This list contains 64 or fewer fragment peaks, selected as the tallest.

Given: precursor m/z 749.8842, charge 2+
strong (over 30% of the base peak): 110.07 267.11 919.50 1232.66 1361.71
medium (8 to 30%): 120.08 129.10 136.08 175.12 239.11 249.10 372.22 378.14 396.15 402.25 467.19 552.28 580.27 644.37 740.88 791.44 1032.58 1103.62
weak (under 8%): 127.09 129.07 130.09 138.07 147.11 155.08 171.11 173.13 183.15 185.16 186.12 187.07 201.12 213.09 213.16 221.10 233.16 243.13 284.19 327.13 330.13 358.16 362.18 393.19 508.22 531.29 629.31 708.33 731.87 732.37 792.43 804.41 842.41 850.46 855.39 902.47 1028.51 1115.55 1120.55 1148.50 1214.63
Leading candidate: HEEAIQFLEGAVR (99%)
Modifications: none
Molecular formula: C66H103N19O21
Calculated monoisotopic mass: 1497.7576 Da
Mass error: -2.5 ppm
Share of listed intensity explained: 77%
Protein match: Tetratricopeptide repeat protein (MXAN_4561, Q1D3P4)
Location: 347-359
Organism: Myxococcus xanthus
Order not fixed by the main ion series: G10-V12
What each peak is: H immonium (110.07) | F immonium (120.08) | int. GA (129.07) | int. AV (171.11) | y1 (175.12) | int. EG (187.07) | a2 (239.11) | int. LE (243.13) | b2-H2O (249.10) | b2 (267.11) | int. EEA (330.13) | b3-H2O (378.14) | b3 (396.15) | y4 (402.25) | b4 (467.19) | y5 (531.29) | a5 (552.28) | b5 (580.27) | y6 (644.37) | b6 (708.33) | prec-H2O++ (740.88) | y7 (791.44) | b7 (855.39) | y8-NH3 (902.47) | y8 (919.50) | y9 (1032.58) | y10 (1103.62) | y11 (1232.66) | y12 (1361.71)

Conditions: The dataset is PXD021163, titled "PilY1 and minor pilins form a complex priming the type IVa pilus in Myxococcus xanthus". The sample originates from Myxococcus xanthus DK 1622. Sample details: strain: DK1622 derivative. Protease: trypsin. Run on Q Exactive.